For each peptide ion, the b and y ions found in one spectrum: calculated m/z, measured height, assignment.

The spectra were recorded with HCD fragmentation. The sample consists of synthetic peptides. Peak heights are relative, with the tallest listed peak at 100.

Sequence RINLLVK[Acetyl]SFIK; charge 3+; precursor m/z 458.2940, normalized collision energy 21
```
147.1128	6% (y1)
249.1634	2% (b4 2+)
260.1969	1% (y2)
305.7054	12% (b5 2+)
332.7050	7% (y5 2+)
355.2396	3% (b6 2+)
382.2393	20% (y6 2+)
384.2354	16% (b3)
407.2653	3% (y3)
438.7813	6% (y7 2+)
440.2924	4% (b7 2+)
483.8084	1% (b8 2+)
494.2973	18% (y4)
497.3195	100% (b4)
610.4035	44% (b5)
664.4028	52% (y5)
709.4719	8% (b6)
763.4713	93% (y6)
876.5553	4% (y7)
1113.6779	1% (b9)
```

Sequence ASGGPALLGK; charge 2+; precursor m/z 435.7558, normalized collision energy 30
```
147.1128	8% (y1)
159.0764	40% (b2)
204.1343	24% (y2)
273.1194	4% (b4)
299.6998	44% (y6 2+)
317.2183	30% (y3)
328.2105	15% (y7 2+)
356.7213	2% (y8 2+)
370.1721	3% (b5)
400.2372	8% (y9 2+)
430.3024	15% (y4)
501.3395	11% (y5)
554.2933	1% (b7)
598.3923	39% (y6)
655.4138	29% (y7)
712.4352	100% (y8)
799.4672	31% (y9)
```

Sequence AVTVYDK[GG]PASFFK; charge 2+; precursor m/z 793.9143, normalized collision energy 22
```
147.1128	7% (y1)
171.1128	11% (b2)
272.1605	30% (b3)
294.1812	9% (y2)
371.2289	24% (b4)
441.2496	10% (y3)
528.2817	8% (y4)
534.2922	10% (b5)
608.8035	35% (y9 2+)
649.3192	9% (b6)
658.3377	33% (y10 2+)
696.3715	57% (y6)
708.8615	100% (y11 2+)
758.3958	5% (y12 2+)
891.4570	27% (b7)
938.5094	35% (y7)
1053.5364	53% (y8)
1059.5469	7% (b9)
1146.5790	6% (b10)
1216.5997	99% (y9)
1315.6681	16% (y10)
1416.7158	16% (y11)
1440.7158	5% (b12)
```

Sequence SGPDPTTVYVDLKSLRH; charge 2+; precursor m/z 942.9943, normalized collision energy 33
```
156.0768	31% (y1)
242.1135	11% (b3)
312.1779	7% (y2)
357.1405	30% (b4)
425.2619	5% (y3)
454.1932	4% (b5)
512.2939	24% (y4)
555.2409	7% (b6)
565.8195	3% (y9 2+)
640.3889	13% (y5)
656.2886	6% (b7)
665.8775	10% (y11 2+)
753.4730	44% (y6)
755.3570	7% (b8)
764.9277	66% (y13 2+)
868.4999	38% (y7)
870.9676	8% (y15 2+)
899.4783	3% (y16 2+)
967.5684	32% (y8)
1130.6317	100% (y9)
1229.7001	37% (y10)
1330.7478	32% (y11)
1431.7954	14% (y12)
1528.8481	37% (y13)
1643.8751	6% (y14)
```

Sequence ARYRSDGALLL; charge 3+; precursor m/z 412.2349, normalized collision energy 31
```
132.1019	44% (y1)
228.1455	2% (b2)
245.1860	6% (y2)
274.1586	1% (b4 2+)
317.6746	2% (b5 2+)
375.1881	41% (b6 2+)
403.6988	21% (b7 2+)
439.2174	92% (b8 2+)
495.7594	100% (b9 2+)
552.3015	18% (b10 2+)
749.3689	2% (b6)
806.3904	2% (b7)
877.4275	9% (b8)
990.5115	7% (b9)
```

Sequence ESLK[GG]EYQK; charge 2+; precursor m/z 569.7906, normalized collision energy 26
```
147.1128	61% (y1)
217.0819	14% (b2)
275.1714	24% (y2)
438.2347	33% (y3)
461.7533	40% (y6 2+)
505.2693	23% (y7 2+)
567.2773	100% (y4)
809.4152	70% (y5)
922.4993	20% (y6)
992.4683	13% (b7)
```

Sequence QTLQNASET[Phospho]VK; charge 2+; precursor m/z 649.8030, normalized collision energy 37
```
147.1128	95% (y1)
230.1135	100% (b2)
246.1812	66% (y2)
343.1976	39% (b3)
643.2698	50% (y5)
714.3069	38% (y6)
828.3499	56% (y7)
```

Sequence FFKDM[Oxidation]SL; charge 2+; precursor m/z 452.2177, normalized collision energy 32
```
132.1019	84% (y1)
219.1339	42% (y2)
295.1441	16% (b2)
366.1693	12% (y3)
481.1963	7% (y4)
538.2660	22% (b4)
609.2913	100% (y5)
756.3597	79% (y6)
772.3334	15% (b6)
```

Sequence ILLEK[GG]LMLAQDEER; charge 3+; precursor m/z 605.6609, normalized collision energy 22
```
175.1190	1% (y1)
227.1754	30% (b2)
304.1616	2% (y2)
338.6485	4% (y5 2+)
340.2595	5% (b3)
356.2236	2% (b5 2+)
374.1670	6% (y6 2+)
430.7090	7% (y7 2+)
433.2041	3% (y3)
469.3021	3% (b4)
478.2859	4% (b7 2+)
496.2293	3% (y8 2+)
534.8279	6% (b8 2+)
548.2311	12% (y4)
552.7713	2% (y9 2+)
570.3465	5% (b9 2+)
634.3758	3% (b10 2+)
673.8403	11% (y10 2+)
676.2897	21% (y5)
711.4399	2% (b5)
738.3616	17% (y11 2+)
747.3268	24% (y6)
794.9036	100% (y12 2+)
824.5240	6% (b6)
851.4456	17% (y13 2+)
860.4108	15% (y7)
955.5645	11% (b7)
991.4513	6% (y8)
1068.6486	3% (b8)
1104.5354	3% (y9)
1139.6857	2% (b9)
```

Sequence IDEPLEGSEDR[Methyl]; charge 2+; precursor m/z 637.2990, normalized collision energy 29
```
189.1346	10% (y1)
229.1183	42% (b2)
304.1616	4% (y2)
358.1609	18% (b3)
410.1958	4% (y7 2+)
433.2041	4% (y3)
455.2137	5% (b4)
458.7222	89% (y8 2+)
520.2361	8% (y4)
523.2435	5% (y9 2+)
568.2977	4% (b5)
577.2576	61% (y5)
697.3403	4% (b6)
706.3002	49% (y6)
819.3843	24% (y7)
916.4371	100% (y8)
1045.4796	12% (y9)
1160.5066	19% (y10)
```

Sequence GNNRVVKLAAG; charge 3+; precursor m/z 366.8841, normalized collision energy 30
```
147.0764	82% (y2)
172.0717	36% (b2)
218.1135	17% (y3)
221.6115	16% (b4 2+)
271.1457	14% (b5 2+)
331.1976	11% (y4)
384.7274	6% (b7 2+)
407.2689	10% (y8 2+)
441.2694	31% (b8 2+)
442.2157	61% (b4)
459.2926	58% (y5)
464.2903	68% (y9 2+)
476.7880	39% (b9 2+)
521.3118	9% (y10 2+)
541.2841	33% (b5)
558.3610	28% (y6)
640.3525	100% (b6)
768.4475	23% (b7)
```

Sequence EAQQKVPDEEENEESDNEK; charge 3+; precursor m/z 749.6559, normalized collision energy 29
```
147.1128	8% (y1)
201.0870	11% (b2)
276.1554	8% (y2)
329.1456	11% (b3)
390.1983	18% (y3)
457.2041	8% (b4)
482.6964	8% (y8 2+)
505.2253	17% (y4)
577.7698	6% (b10 2+)
585.2991	14% (b5)
592.2573	88% (y5)
642.2911	6% (b11 2+)
684.3675	90% (b6)
699.3126	7% (b12 2+)
721.2999	92% (y6)
763.8339	10% (b13 2+)
782.3001	87% (y13 2+)
831.8343	12% (y14 2+)
850.3425	56% (y7)
895.8818	21% (y15 2+)
959.9111	10% (y16 2+)
964.3854	100% (y8)
1023.9404	10% (y17 2+)
1025.4899	12% (b9)
1093.4280	40% (y9)
1154.5323	16% (b10)
1222.4706	19% (y10)
1283.5750	9% (b11)
1351.5132	6% (y11)
1563.5929	10% (y13)
```

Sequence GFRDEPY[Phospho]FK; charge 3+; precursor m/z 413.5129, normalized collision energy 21
```
147.1128	5% (y1)
181.1028	2% (b3 2+)
205.0972	5% (b2)
238.6162	8% (b4 2+)
294.1812	33% (y2)
303.1375	26% (b5 2+)
317.6355	95% (y4 2+)
351.6639	25% (b6 2+)
361.1983	6% (b3)
473.1787	14% (b7 2+)
476.2252	19% (b4)
517.7208	44% (y7 2+)
537.2109	50% (y3)
591.2550	6% (y8 2+)
605.2678	66% (b5)
634.2637	100% (y4)
702.3206	2% (b6)
945.3502	1% (b7)
```

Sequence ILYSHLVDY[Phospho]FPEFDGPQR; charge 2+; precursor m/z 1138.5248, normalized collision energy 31
```
175.1190	10% (y1)
227.1754	7% (b2)
457.2518	100% (y4)
614.3297	29% (b5)
719.3471	9% (y6)
727.4138	39% (b6)
826.4822	19% (b7)
900.3931	27% (y14 2+)
941.5091	13% (b8)
945.4424	35% (y8)
1025.4408	12% (y16 2+)
1092.5109	11% (y9)
1335.5405	24% (y10)
1450.5675	29% (y11)
1549.6359	26% (y12)
1662.7200	8% (y13)
```